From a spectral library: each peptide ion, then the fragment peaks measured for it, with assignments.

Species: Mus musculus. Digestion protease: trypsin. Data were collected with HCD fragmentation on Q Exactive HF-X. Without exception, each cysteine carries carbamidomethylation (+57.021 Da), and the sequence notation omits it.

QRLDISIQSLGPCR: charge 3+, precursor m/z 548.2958
(101.072 42) (a1),
(102.056 13),
(120.081 16),
(127.087 17),
(129.103 59),
(130.087 11),
(136.076 12),
(147.113 25),
(155.082 15),
(175.119 16) (y1),
(187.144 9),
(197.129 9),
(201.124 22),
(215.139 19),
(229.119 10),
(242.151 9),
(243.134 14),
(256.094 8),
(260.197 16),
(274.104 8),
(303.178 15),
(322.188 9),
(327.131 10),
(331.235 8),
(345.141 14),
(357.693 12),
(408.901 8),
(414.577 8),
(418.272 30),
(438.162 11),
(450.247 49),
(489.223 17) (y4),
(514.296 9),
(533.294 39),
(569.810 19),
(570.835 17),
(594.310 7),
(602.305 8) (y5),
(604.331 100),
(606.337 51) (b11++),
(621.361 8),
(626.354 20) (b5),
(626.847 22),
(635.357 88),
(651.820 9),
(671.374 11),
(677.899 9),
(682.895 7),
(689.342 13) (y6),
(691.900 39),
(695.383 8) (b6-H2O),
(700.416 8),
(713.396 13) (b6),
(714.383 9),
(715.364 52),
(716.354 22),
(732.389 27),
(766.869 14),
(769.403 20),
(779.375 28),
(782.418 9),
(784.458 11),
(945.485 8),
(1096.509 10)
Conf.: 0.99

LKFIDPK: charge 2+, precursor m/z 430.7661
(102.056 4),
(110.072 11),
(120.081 24) (Imm-F),
(129.103 71) (y1-H2O),
(130.087 11) (y1-NH3),
(133.043 3),
(136.076 13),
(147.113 32) (y1),
(157.134 100),
(159.092 5),
(173.129 36),
(175.119 16),
(183.113 5),
(185.092 4),
(185.129 24),
(185.165 8),
(187.145 6),
(194.625 8),
(199.181 11),
(200.140 6),
(201.124 14),
(207.111 3),
(213.160 12),
(215.810 4),
(218.150 35),
(219.150 10),
(226.155 8) (y2-H2O),
(229.118 7),
(232.112 6),
(233.165 3),
(234.146 8),
(242.187 8) (b2),
(244.166 62) (y2),
(284.198 4),
(300.155 7),
(307.144 4),
(313.192 4),
(318.163 5),
(321.683 4),
(331.198 55),
(331.235 5),
(344.144 3),
(376.189 5),
(389.256 4) (b3),
(414.209 4),
(416.300 5),
(446.225 6),
(504.282 9),
(507.262 7),
(531.328 6),
(535.255 6),
(559.311 6),
(560.312 13),
(603.339 5),
(617.366 8) (b5),
(619.345 12) (y5),
(634.336 9),
(635.322 6),
(657.321 3),
(660.369 24),
(674.336 22),
(675.339 73),
(747.430 7),
(788.424 7)
Conf.: 0.95

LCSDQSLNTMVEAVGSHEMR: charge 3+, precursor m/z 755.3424
(101.072 16) (Imm-Q),
(104.053 41) (Imm-M),
(120.081 32),
(129.103 14),
(131.118 83),
(133.043 12) (Imm-C(cam)),
(147.113 16),
(157.134 17),
(175.120 23) (y1),
(191.118 38),
(201.124 15),
(219.113 69),
(246.128 30) (a2),
(257.096 24),
(260.107 49),
(262.140 15),
(270.145 17),
(274.122 77) (b2),
(282.120 54) (GSH internal),
(306.160 18) (y2),
(318.182 13),
(374.150 31),
(395.204 34),
(435.202 13) (y3),
(498.761 15),
(510.230 18),
(569.833 31),
(572.261 12) (y4),
(596.758 28),
(616.344 13),
(626.856 13),
(646.293 29),
(659.293 19) (y5),
(662.331 19),
(687.381 29),
(712.334 13),
(716.315 100) (y6),
(721.331 28),
(730.832 13) (y13++),
(731.342 13),
(746.341 13),
(800.464 48),
(815.381 39) (y7),
(816.414 32),
(830.892 22) (y15++),
(852.370 19),
(886.419 58) (y8),
(913.558 20),
(944.397 24),
(952.435 14) (y17++),
(967.395 16),
(995.954 47) (y18++),
(1015.464 67) (y9),
(1068.450 22),
(1091.461 25),
(1114.532 40) (y10),
(1116.605 71),
(1138.661 96),
(1192.513 41),
(1245.573 18) (y11),
(1252.710 32),
(1346.624 12) (y12),
(1391.732 12),
(1460.670 14) (y13)
Conf.: 0.99